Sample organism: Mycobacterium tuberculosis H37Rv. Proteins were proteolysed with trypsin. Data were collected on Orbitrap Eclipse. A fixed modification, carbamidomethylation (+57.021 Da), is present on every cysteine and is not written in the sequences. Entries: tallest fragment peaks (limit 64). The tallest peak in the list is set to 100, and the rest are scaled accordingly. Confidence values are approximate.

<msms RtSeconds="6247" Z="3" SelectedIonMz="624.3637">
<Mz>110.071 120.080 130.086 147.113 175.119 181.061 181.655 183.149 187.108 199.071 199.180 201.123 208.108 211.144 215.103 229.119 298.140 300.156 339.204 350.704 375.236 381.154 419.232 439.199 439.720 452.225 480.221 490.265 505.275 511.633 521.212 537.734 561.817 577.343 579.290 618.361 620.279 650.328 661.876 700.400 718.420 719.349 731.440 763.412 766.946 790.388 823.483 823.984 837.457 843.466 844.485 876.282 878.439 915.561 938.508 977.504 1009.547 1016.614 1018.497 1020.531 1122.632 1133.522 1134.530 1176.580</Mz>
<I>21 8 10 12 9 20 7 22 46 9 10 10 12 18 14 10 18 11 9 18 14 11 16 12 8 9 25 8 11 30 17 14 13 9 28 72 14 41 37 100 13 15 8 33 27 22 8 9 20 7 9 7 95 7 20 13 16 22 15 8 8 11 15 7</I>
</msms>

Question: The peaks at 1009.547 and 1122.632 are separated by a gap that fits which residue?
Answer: The gap equals 113.085 and corresponds to leucine or isoleucine (L/I), which has a residue mass of 113.084.

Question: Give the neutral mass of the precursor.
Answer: It is 1870.069 Da, since (m/z − 1.00728) × 3 gives that value.

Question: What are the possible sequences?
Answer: QPLPLSLLATHPIDLSR
Certainty: 99%
Also possible: nothing close

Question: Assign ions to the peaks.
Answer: y1+ 175.119, y3+ 375.236, y4+ 490.265, y6+ 700.400, y6++ 350.704, y7+ 837.457, y7++ 419.232, y8+ 938.508, y9+ 1009.547, y9++ 505.275, y10+ 1122.632, y10++ 561.817, y11++ 618.361, y12++ 661.876, y13++ 718.420, y14++ 766.946, y14+++ 511.633, y15++ 823.483, b3+ 339.204, b2-H2O+ 208.108, b7-H2O+ 731.440, b9-H2O+ 915.561, b10-H2O+ 1016.614, b11-H2O++ 577.343, int(PL-CO) 183.149, int(LS) 201.123, int(PL) 211.144, int(ID) 229.119, imm. H 110.071, y15++ iso1 823.984